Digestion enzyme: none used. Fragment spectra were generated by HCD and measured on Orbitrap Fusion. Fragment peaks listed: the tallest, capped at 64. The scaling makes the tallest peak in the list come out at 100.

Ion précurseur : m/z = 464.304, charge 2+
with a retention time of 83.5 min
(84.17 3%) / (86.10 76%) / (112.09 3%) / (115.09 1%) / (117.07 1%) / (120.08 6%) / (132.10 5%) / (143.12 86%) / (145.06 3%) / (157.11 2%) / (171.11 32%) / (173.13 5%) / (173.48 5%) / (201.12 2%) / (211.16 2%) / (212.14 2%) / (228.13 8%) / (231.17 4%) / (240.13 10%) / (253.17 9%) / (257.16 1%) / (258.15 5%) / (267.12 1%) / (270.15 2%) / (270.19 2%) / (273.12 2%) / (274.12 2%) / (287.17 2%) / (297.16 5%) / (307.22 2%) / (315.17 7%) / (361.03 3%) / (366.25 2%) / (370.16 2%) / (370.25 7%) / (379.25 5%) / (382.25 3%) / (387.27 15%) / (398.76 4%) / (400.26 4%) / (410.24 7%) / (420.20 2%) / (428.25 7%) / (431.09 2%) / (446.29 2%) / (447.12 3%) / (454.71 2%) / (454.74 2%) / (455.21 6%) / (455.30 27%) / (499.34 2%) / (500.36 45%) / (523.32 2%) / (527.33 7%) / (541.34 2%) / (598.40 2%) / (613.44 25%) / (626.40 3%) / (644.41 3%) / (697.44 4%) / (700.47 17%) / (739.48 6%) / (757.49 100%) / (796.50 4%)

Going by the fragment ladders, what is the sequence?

Neutral mass 926.593 Da (precursor m/z 464.304, 2+).

Here is the y series, read from the C-terminus and starting from water plus a proton (19.018):
y1 132.10: +113.08 = L/I
y2 231.17: +99.07 = V
y3 387.27: +156.10 = R
y4 500.36: +113.09 = L/I
y5 613.44: +113.08 = L/I
y6 700.47: +87.03 = S
y7 757.49: +57.02 = G
Final y -> MH+: 170.11 = tentatively A + V, or G + L/I, order unknown

b ladder as read from the N-terminus, with a proton (1.007) as the base:
b2 171.11: +170.10 = tentatively A + V, or G + L/I, order unknown
b3 228.13: +57.02 = G
b4 315.17: +87.04 = S
b5 428.25: +113.08 = L/I
b6 541.34: +113.09 = L/I
b7 697.44: +156.10 = R
b8 796.50: +99.06 = V
Beyond the last b ion, up to the whole peptide (MH+, less water): 113.09 = L/I

Sequence with mass gaps: [170.10]GSLLRVL. Read L as L or I.

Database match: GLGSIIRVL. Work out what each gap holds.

The gap of 170.10 is GL, calculated 170.106.
Peptide mass: 926.591 Da (calculated).

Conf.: very high, 99%
Explained peaks:
132.10  y1 +L
231.17  y2 +V
387.27  y3 +R
500.36  y4 +I
613.44  y5 +I
307.22  y5^2
700.47  y6 +S
757.49  y7 +G
379.25  y7^2
171.11  b2 +GL
228.13  b3 +G
315.17  b4 +S
428.25  b5 +I
541.34  b6 +I
697.44  b7 +R
796.50  b8 +V
398.76  b8^2
370.25  y3-NH3
739.48  y7-H2O
297.16  b4-H2O
410.24  b5-H2O
523.32  b6-H2O
143.12  a2
287.17  a4
400.26  a5
455.30  precursor-H2O^2
117.07  int(GS-CO)
145.06  int(GS)
173.13  int(SI-CO)
201.12  int(SI)
240.13  int(LGS-H2O)
258.15  int(LGS)
270.19  int(IR)
86.10  imm. L/I
112.09  imm. R-NH3